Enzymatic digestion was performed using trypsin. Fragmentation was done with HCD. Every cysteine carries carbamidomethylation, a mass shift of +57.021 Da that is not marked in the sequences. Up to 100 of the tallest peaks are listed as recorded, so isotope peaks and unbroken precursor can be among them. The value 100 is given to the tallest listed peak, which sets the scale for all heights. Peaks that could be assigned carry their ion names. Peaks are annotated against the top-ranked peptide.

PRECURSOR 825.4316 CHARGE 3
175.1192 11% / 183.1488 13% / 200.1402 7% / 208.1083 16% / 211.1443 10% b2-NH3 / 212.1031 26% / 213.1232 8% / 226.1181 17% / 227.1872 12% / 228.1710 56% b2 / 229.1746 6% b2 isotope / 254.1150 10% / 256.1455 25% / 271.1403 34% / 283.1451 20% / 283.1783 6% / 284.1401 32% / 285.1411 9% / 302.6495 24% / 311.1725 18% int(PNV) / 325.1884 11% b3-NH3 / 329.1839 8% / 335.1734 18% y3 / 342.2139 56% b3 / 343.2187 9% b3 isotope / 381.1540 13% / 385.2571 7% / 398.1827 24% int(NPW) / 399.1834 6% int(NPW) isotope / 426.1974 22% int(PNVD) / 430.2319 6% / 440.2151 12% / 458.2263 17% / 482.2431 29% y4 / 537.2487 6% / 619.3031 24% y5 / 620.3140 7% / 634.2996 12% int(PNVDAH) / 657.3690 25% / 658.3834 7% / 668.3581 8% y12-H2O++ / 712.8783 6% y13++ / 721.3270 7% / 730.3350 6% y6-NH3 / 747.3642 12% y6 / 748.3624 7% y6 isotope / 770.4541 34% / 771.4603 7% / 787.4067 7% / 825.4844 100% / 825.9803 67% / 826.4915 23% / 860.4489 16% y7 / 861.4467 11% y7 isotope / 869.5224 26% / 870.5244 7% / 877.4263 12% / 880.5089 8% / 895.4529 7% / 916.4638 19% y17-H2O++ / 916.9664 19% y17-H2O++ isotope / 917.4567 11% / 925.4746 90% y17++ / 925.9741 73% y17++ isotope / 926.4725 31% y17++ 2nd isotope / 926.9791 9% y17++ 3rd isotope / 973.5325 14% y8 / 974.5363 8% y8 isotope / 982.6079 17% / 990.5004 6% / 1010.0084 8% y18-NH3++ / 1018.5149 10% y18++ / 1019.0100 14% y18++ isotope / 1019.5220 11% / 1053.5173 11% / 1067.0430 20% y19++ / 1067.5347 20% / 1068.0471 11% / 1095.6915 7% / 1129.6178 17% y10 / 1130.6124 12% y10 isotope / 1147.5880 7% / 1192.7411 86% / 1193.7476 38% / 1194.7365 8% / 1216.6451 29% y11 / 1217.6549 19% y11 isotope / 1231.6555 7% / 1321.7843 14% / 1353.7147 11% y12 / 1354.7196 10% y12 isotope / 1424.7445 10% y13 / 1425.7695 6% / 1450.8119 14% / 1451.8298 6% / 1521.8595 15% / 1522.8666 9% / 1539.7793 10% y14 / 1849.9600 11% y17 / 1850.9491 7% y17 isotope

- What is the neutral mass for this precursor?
  2473.273 Da, found by subtracting 1.00728 from the m/z and multiplying the difference by 3.

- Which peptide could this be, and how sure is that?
    VKNPWPNVDAHSGVLLQHFGMK | 99%
Apparently also in the isolation window: KAEEPLLVLGSGAPLR [z=2] - y1 at 175.1192, b2 at 200.1402, b3 at 329.1839, y3 at 385.2571, b4 at 458.2263, y7 at 657.3690, y8 at 770.4541, y9 at 869.5224, y10 at 982.6079, y11 at 1095.6915, y12 at 1192.7411, y13 at 1321.7843, y15 at 1521.8595